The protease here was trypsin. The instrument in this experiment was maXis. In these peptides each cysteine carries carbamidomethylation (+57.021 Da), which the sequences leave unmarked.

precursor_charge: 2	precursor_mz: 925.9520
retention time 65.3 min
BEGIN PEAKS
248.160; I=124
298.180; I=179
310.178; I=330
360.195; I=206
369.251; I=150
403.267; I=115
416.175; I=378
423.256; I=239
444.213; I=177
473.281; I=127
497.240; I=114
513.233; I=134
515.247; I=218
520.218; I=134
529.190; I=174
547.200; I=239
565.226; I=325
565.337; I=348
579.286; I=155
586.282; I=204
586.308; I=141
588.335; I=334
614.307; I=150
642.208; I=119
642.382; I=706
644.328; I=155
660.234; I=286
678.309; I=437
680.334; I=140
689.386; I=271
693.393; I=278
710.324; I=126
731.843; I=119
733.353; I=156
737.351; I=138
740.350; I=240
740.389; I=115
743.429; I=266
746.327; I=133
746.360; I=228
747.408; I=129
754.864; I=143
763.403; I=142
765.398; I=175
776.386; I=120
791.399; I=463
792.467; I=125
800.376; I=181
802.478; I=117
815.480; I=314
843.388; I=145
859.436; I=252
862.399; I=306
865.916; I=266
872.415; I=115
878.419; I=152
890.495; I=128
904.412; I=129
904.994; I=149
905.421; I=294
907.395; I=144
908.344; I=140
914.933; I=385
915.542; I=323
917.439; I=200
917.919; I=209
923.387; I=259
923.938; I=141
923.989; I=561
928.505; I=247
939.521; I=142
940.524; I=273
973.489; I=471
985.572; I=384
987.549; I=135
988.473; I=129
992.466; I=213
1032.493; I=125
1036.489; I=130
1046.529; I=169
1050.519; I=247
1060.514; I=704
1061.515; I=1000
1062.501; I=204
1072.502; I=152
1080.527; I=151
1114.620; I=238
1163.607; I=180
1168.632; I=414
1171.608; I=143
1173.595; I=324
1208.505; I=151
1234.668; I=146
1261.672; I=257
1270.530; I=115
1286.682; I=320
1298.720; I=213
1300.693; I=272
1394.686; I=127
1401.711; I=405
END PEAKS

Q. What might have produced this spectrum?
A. FSSQDLISNLCYIYK
Assignment confidence: confident

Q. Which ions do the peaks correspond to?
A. y(2) 310.178; y(3) 423.256; y(5) 746.360; y(6) 859.436; y(7) 973.489; y(8) 1060.514; y(9) 1173.595; y(10) 1286.682; y(11) 1401.711; y(12) 2+ 765.398; b(5) 565.226; b(6) 678.309; b(7) 791.399; b(8) 878.419; b(9) 992.466; y(13)-NH3 2+ 800.376; a(7) 763.403; precursor-NH3 2+ 917.439; int SQDL 444.213

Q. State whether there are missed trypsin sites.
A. No, none.

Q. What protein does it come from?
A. Serine/threonine-protein kinase RUNKEL (RUK, F4JY37), residues 742 to 756; it is shared, with other genes numbering 1.